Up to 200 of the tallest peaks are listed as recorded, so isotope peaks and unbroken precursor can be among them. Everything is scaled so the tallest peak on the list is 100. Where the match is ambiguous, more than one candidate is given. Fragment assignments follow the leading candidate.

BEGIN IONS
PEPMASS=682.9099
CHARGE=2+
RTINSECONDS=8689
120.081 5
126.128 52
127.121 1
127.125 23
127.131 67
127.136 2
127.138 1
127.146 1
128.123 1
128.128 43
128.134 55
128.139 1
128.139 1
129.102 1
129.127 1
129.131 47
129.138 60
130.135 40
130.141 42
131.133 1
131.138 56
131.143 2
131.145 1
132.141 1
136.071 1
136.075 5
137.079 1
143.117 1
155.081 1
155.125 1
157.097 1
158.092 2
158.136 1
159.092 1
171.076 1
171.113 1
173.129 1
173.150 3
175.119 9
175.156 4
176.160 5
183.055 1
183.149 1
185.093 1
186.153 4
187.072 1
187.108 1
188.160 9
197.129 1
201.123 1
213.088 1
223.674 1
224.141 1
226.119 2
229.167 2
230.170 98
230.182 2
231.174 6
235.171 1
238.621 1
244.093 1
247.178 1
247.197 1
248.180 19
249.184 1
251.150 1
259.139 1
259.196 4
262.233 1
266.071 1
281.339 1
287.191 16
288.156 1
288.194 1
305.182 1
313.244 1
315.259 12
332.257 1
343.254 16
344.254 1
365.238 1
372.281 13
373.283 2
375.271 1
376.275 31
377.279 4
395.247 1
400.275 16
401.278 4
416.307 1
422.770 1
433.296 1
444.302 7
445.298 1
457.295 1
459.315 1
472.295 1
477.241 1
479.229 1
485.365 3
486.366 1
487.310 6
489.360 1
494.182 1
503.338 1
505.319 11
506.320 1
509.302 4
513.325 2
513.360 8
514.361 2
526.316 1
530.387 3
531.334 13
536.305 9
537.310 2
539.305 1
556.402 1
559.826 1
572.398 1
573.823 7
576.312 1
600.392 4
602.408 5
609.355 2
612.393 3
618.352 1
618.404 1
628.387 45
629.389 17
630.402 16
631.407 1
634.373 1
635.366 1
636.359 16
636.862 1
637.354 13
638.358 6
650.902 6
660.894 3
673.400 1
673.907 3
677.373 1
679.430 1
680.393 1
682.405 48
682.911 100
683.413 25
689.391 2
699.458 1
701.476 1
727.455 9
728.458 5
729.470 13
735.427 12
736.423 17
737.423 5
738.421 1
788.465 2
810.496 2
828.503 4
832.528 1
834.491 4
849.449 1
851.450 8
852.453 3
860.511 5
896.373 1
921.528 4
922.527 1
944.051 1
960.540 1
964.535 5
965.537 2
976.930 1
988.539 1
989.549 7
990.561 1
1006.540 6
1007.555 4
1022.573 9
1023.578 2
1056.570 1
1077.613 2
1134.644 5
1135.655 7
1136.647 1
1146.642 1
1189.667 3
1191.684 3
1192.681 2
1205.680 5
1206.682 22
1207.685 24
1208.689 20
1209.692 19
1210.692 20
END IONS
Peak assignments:
| m/z | ion |
|---|---|
| 126.128 | tag reporter |
| 127.121 | tag reporter |
| 127.125 | tag reporter |
| 127.131 | tag reporter |
| 127.136 | tag reporter |
| 127.138 | tag reporter |
| 128.123 | tag reporter |
| 128.128 | tag reporter |
| 128.134 | tag reporter |
| 128.139 | tag reporter |
| 128.139 | tag reporter |
| 129.127 | tag reporter |
| 129.131 | tag reporter |
| 129.138 | tag reporter |
| 130.135 | tag reporter |
| 130.141 | tag reporter |
| 131.133 | tag reporter |
| 131.138 | tag reporter |
| 131.143 | tag reporter |
| 131.145 | tag reporter |
| 132.141 | tag reporter+i |
| 230.170 | cleaved tag |
| 231.174 | cleaved tag+i |
| 288.156 | internal-TSV |
| 315.259 | a1 |
| 343.254 | b1 |
| 344.254 | b1+i |
| 376.275 | y1 |
| 377.279 | y1+i |
| 416.307 | a2 |
| 444.302 | b2 |
| 487.310 | y2-18 |
| 503.338 | a3 |
| 505.319 | y2 |
| 506.320 | y2+i |
| 513.325 | b3-18 |
| 531.334 | b3 |
| 602.408 | a4 |
| 612.393 | b4-18 |
| 618.352 | y3-18 |
| 630.402 | b4 |
| 631.407 | b4+i |
| 636.359 | y3 |
| 673.907 | parent-18^2 |
| 682.911 | parent^2 |
| 683.413 | parent^2+i |
| 701.476 | a5 |
| 729.470 | b5 |
| 735.427 | y4 |
| 834.491 | y5 |
| 860.511 | b6 |
| 921.528 | y6 |
| 922.527 | y6+i |
| 989.549 | b7 |
| 990.561 | b7+i |
| 1022.573 | y7 |
| 1023.578 | y7+i |
Possible identities:
  [TMT6plex]-LTSVVMEK[TMT6plex] - very likely, 90%
Formula: C55[13C]8H111N11[15N]2O17S | Calculated monoisotopic mass: 1363.8151 Da | Share of listed intensity explained: 62% | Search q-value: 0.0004 | Protein: Cell division cycle protein 16 homolog (CDC16, Q13042) | Species: Homo sapiens | Measured neutral mass: 1363.805 Da

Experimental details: Species sampled: Homo sapiens. Recorded for this sample: material: lung tissue; clinical group: never-smoker lung adenocarcinoma without EGFR or ALK alteration; extract: tryptic peptides, high-pH reversed-phase fraction, global proteome; fraction: 17. Digestion protease: trypsin. Acquisition: HCD on Q Exactive.